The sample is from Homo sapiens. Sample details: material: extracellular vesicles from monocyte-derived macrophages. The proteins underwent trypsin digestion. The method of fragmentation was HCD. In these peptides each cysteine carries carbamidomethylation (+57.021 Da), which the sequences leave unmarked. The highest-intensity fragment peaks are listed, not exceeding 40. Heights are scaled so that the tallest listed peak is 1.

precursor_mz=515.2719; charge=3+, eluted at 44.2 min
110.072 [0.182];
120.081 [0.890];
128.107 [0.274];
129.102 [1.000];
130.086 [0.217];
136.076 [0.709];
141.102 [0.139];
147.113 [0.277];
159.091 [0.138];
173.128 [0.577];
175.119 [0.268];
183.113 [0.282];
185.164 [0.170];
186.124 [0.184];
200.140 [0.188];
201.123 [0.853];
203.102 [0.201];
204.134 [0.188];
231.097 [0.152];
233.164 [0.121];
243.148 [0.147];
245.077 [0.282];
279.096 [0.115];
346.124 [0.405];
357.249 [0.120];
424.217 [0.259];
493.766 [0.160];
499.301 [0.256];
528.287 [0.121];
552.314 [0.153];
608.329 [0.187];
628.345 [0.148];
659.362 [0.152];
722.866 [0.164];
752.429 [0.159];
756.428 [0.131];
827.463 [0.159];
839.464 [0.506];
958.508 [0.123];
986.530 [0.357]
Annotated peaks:
mz,ion
147.113,y1 +K
204.134,y2 +G
424.217,y4 +GY
552.314,y5 +K
752.429,y7 +SL
839.464,y8 +S
986.530,y9 +F
493.766,y9²⁺
722.866,y13²⁺
201.123,b2 +VT
129.102,y1-H2O
130.086,y1-NH3
186.124,y2-H2O
183.113,b2-H2O
173.128,a2
203.102,internal TE-CO
231.097,internal TE
245.077,internal ED
346.124,internal TED
120.081,Imm-F
136.076,Imm-Y
Peptide call: VTEDLFSSLKGYGK [secure]
Modifications: none
Formula: C70H110N16O23
Calculated mass: 1542.7930 Da
Mass error: +0.6 ppm
Share of listed intensity explained: 72%
Bonds covered: 9 of 13
Protein match: Nck-associated protein 1-like (NCKAP1L, P55160)
Protein positions: 304-317
Neutral mass: 1542.794 Da
Order taken from the database: E3-L5, S8-L9, G11-Y12